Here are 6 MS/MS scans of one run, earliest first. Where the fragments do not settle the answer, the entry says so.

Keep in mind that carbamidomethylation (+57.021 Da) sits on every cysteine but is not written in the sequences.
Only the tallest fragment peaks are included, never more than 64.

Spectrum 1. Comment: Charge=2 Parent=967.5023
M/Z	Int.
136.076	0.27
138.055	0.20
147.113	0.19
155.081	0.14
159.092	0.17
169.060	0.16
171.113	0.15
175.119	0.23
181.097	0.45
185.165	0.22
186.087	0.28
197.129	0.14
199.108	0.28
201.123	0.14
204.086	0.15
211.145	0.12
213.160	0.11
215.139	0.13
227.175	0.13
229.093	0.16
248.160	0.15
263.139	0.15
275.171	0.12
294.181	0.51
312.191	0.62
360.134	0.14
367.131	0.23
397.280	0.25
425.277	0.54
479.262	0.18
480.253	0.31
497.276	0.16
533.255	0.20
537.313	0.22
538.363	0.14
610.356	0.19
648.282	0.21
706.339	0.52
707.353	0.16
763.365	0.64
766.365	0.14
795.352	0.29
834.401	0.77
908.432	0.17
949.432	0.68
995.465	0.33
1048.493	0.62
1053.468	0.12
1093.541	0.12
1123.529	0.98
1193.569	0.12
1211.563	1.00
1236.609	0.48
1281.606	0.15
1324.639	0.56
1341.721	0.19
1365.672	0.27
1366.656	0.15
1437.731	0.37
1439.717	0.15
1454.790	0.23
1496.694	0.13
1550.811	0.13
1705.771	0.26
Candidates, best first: {"GQPTLLLYVDAGPETMTK": "99%"}
Molecular formula: C86H140N20O28S
Protein: Adenylate kinase 1 (AK1, A0AC11BVM3)
Observed mass: 1932.990 Da
Specificity: one end was not made by the enzyme
Peak assignments:
1211.563: y11
834.401: y8
949.432: y9
763.365: y7
312.191: int(PTL)
1048.493: y10
1324.639: y12
425.277: int(PTLL)
706.339: y6
294.181: int(PTL-18)
181.097: int(PT-18)
1437.731: y13
480.253: y4
186.087: b2
199.108: int(PT)
136.076: immonium Y
147.113: y1
610.356: b6
479.262: b5-18
169.060: b2-17
497.276: b5
263.139: int(YV)
248.160: y2
171.113: int(PT-28)
538.363: int(PTLLL)
197.129: int(TL-18)
155.081: int(GP)
227.175: int(LL)
1550.811: y14
215.139: int(TL)

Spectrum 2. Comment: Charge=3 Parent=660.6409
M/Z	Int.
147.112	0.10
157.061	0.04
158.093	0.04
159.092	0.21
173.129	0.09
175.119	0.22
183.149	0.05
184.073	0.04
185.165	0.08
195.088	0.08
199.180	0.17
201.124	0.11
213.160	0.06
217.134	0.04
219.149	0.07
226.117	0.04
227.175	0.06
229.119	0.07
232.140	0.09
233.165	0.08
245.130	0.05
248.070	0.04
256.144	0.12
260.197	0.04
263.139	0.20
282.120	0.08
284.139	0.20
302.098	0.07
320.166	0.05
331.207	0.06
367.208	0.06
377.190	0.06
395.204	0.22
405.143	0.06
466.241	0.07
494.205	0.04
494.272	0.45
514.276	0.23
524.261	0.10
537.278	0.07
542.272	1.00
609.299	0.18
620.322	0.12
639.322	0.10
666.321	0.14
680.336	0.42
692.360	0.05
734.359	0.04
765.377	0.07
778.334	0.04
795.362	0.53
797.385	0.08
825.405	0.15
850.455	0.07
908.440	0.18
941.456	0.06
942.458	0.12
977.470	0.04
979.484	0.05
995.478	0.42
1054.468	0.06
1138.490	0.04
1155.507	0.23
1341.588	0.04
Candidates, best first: {"HGSIFPWCSLDADYVGR": "99%"}
Molecular formula: C89H126N24O26S
Observed mass: 1978.901 Da
Specificity: one end was not made by the enzyme
Peak assignments:
542.272: b5
795.362: y7
494.272: y4
995.478: y9
680.336: y6
514.276: a5
1155.507: y10
395.204: b4
175.119: y1
159.092: immonium W
263.139: int(YV)
284.139: int(PW)
908.440: y8
609.299: y5
825.405: b7
256.144: int(PW-28)
201.124: int(SI)
639.322: b6
524.261: b5-18
232.140: y2
173.129: int(SI-28)
195.088: b2
282.120: b3
229.119: int(LD)
302.098: int(DAD)
367.208: a4
377.190: b4-18
331.207: y3
320.166: b6^2
245.130: int(FP)
248.070: int(CS)
158.093: y1-17
778.334: y7-17
1341.588: y11
217.134: int(FP-28)
1138.490: y10-17
977.470: y9-18

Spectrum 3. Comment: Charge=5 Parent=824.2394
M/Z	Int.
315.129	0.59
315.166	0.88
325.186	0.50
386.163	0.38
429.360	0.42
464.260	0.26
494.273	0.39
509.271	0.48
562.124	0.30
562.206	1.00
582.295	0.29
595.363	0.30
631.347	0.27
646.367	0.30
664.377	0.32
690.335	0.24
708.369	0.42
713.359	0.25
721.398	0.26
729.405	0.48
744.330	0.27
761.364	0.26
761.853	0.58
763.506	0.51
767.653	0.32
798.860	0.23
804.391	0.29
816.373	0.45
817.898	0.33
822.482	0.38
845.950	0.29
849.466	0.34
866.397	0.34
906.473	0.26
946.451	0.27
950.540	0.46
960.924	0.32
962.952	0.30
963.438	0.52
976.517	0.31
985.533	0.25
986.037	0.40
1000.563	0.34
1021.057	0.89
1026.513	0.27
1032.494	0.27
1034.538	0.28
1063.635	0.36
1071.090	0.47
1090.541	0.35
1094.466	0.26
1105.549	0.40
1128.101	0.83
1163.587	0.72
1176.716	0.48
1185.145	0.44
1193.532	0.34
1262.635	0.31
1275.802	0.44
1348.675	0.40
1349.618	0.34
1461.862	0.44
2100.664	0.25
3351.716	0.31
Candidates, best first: {"LHNVSLGQGQEVVAENALDVAAENGHWVILQNIHLVAR with an M+3 precursor": "90%"}
Molecular formula: C181H289N55O55
Observed mass: 4116.161 Da (M+3 peak)
Peak assignments:
1021.057: y18^2
1128.101: y20^2
1163.587: b11
315.129: int(GQE)
1176.716: y10
950.540: y8
1461.862: y12
1275.802: y11
708.369: b14-17^2
986.037: y17^2+i
386.163: int(AENA)
822.482: y7
1063.635: y9
849.466: b8
664.377: b6
1262.635: b12
976.517: y17-18^2
646.367: b6-18
595.363: y5
582.295: b11^2
1034.538: b10
721.398: b7
906.473: b9
464.260: b4
985.533: y17^2

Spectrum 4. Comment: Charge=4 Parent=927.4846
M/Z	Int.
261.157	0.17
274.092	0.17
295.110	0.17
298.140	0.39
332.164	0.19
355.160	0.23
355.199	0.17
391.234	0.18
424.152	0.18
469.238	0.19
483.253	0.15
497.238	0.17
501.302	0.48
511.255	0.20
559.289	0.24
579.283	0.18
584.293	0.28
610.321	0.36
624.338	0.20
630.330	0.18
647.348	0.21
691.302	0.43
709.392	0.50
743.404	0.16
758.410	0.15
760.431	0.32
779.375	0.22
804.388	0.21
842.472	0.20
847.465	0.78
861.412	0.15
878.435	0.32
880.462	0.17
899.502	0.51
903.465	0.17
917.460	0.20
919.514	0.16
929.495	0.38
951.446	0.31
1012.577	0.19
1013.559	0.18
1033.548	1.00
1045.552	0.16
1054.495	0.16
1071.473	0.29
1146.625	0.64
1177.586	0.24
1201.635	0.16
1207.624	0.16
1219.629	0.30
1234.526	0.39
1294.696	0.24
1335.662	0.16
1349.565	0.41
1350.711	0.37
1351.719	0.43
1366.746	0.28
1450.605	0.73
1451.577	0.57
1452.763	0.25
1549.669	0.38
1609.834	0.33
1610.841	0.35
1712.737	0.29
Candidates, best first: {"LPDGNIVPIGDQLYQAPEALFSPEQLGVQNPGLSK with an M+2 precursor": "80%", "LPDGNIVPIGDQLYQ[Deamidated]APEALFSPEQLGVQNPGLSK with an M+1 precursor": "5%"}
The extra dalton could be deamidation or an isotope peak.
Protein: Actin related protein T2 (ACTRT2, A0AC11D443)
Observed mass: 3705.909 Da (M+2 peak)
Peak assignments for the first candidate:
899.502: y9
709.392: b7
501.302: y5
610.321: b6
1219.629: b12
1366.746: y13
842.472: y8
1012.577: y10
469.238: a5
497.238: b5
919.514: b9
743.404: y7
1201.635: b12-18

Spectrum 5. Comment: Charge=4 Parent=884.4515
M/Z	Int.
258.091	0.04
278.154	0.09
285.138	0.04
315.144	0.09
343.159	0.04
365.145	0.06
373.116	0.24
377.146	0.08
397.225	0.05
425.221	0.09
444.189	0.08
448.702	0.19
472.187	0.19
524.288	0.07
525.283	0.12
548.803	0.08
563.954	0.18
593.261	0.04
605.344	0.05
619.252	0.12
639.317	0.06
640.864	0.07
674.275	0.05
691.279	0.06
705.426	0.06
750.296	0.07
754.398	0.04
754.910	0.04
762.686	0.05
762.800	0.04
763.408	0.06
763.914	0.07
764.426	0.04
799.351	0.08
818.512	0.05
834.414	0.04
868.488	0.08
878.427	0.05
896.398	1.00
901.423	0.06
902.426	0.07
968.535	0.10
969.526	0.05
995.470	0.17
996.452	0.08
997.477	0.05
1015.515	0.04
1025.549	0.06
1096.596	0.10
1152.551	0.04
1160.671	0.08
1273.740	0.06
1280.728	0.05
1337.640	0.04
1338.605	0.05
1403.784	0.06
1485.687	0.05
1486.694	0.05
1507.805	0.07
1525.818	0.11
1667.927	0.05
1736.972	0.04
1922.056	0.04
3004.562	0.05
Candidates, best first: {"MKYPHLVVGALASSAPIWQFNDLVPCDVFMK with an M+1 precursor": "90%", "MKYPHLVVGALASSAPIWQFN[Deamidated]DLVPCDVFMK": "10%"}
The extra dalton could be deamidation or an isotope peak.
Molecular formula: C164H249N39O42S3
Observed mass: 3533.777 Da (M+1 peak)
Peak assignments for the first candidate:
896.398: y7
373.116: int(PCD)
448.702: y7^2
472.187: int(VPCD)
995.470: y8
619.252: int(PCDVF)
525.283: int(PIWQ)
1525.818: b15
1096.596: b10
968.535: b8
425.221: y3
278.154: y2
315.144: int(WQ)
799.351: y6
377.146: int(FND)
868.488: b17^2
548.803: b10^2
640.864: b12^2
763.914: b15^2+i
1507.805: b15-18
524.288: y4
750.296: int(PCDVFM)
763.408: b15^2
1025.549: b9
639.317: y5
605.344: b11^2
397.225: int(PIW)
1280.728: b12
1337.640: y11
258.091: int(PC)
754.398: b15-18^2
754.910: b15-17^2
343.159: int(NDL)
1922.056: b18

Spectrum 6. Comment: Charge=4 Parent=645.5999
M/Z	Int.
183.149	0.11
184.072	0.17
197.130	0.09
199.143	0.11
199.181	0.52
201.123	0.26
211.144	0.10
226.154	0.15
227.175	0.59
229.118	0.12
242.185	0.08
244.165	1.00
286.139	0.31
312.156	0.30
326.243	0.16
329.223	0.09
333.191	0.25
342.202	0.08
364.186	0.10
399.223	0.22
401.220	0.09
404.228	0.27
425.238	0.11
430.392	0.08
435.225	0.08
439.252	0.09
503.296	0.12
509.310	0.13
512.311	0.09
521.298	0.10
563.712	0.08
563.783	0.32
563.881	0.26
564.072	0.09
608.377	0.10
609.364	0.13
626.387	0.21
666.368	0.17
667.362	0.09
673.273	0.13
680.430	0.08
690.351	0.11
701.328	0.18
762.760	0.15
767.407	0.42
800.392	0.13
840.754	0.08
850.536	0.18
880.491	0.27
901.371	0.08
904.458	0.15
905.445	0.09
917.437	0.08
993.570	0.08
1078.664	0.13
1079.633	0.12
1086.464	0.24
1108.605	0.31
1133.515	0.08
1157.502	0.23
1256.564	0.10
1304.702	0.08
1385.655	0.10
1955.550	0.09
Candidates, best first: {"GDLLLKPIVEVAGQDISHWFDPK with an M+2 precursor": "90%"}
Molecular formula: C120H185N29O34
Observed mass: 2578.370 Da (M+2 peak)
Peak assignments:
244.165: y2
286.139: b3
399.223: b4
850.536: b8
226.154: y2-18
512.311: b5

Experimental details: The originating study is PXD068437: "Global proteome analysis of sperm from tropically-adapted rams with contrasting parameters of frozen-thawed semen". Material from Ovis aries was analysed. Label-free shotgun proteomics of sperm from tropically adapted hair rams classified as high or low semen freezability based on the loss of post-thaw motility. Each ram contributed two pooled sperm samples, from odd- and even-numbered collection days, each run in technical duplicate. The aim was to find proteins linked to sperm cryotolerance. The sample: strain: hair sheep. The digesting enzyme was trypsin. For these measurements the instrument was Q Exactive Plus.